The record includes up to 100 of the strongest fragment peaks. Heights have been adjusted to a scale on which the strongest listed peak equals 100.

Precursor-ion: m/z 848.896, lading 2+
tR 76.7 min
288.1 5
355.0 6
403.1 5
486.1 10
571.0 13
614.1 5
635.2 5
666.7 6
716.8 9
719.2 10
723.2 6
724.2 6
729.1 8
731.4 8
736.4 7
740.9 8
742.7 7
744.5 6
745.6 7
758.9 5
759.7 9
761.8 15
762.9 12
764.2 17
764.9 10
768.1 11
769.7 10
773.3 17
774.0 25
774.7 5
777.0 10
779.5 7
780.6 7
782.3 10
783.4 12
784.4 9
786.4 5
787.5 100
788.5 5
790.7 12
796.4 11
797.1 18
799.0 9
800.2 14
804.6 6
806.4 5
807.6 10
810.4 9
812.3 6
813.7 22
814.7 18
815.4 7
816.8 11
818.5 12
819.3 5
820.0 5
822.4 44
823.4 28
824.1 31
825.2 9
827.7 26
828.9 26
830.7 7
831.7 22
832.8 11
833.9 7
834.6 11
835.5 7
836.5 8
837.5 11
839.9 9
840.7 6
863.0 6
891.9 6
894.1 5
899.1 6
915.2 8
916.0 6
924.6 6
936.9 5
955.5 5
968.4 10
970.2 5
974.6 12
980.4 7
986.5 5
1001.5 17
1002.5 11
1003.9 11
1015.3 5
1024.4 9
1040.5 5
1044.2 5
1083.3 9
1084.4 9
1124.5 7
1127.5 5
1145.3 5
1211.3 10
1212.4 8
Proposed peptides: {"(cam)-DSLLQDGEFTMDLR": "35%"}
Fragment assignments: 288.1 -> y2+ | 355.0 -> b3-H2O+ | 403.1 -> y3+ | 486.1 -> b4+ | 635.2 -> y5+ | 782.3 -> y6+ | 786.4 -> b7+ | 839.9 -> precursor-H2O++ | 968.4 -> y8+ | 1083.3 -> y9+

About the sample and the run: Digestion enzyme: trypsin. Ions fragmented via CID. Fragment m/z values are accurate only to about 0.5.